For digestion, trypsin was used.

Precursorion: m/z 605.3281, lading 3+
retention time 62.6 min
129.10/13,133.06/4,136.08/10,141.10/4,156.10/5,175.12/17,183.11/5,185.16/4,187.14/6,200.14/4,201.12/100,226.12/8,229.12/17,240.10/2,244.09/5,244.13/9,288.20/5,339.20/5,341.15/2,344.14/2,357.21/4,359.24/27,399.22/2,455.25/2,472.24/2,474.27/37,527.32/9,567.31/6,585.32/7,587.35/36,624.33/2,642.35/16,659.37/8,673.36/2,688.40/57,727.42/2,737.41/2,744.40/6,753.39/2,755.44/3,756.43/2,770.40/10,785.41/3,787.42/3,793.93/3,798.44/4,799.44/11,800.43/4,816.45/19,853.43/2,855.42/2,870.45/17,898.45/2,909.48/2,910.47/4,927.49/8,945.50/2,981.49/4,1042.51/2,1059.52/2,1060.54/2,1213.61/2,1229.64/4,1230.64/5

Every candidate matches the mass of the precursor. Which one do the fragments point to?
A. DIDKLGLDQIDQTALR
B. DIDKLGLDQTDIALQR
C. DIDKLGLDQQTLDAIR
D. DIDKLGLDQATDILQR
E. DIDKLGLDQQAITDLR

C fits best. Matched fragment ions of the b and y series: 12 for A, 10 for B, 15 for C, 10 for D and 12 for E.

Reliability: secure, 99%
Fragment assignments: {"201.12": "a2", "688.40": "y6", "474.27": "y4", "587.35": "y5", "359.24": "y3", "816.45": "y7", "229.12": "b2", "175.12": "y1", "870.45": "b8", "642.35": "b6", "244.13": "int. DK", "927.49": "y8-17", "585.32": "b5", "567.31": "b5-18", "244.09": "int. DQ", "288.20": "y2", "1230.64": "y11 M+1", "798.44": "y7-18", "357.21": "int. IDK", "981.49": "b9-17", "1229.64": "y11", "755.44": "b7", "399.22": "int. LGLD", "737.41": "b7-18", "853.43": "b8-17", "344.14": "b3", "1042.51": "y9-17", "472.24": "b4", "624.33": "b6-18"}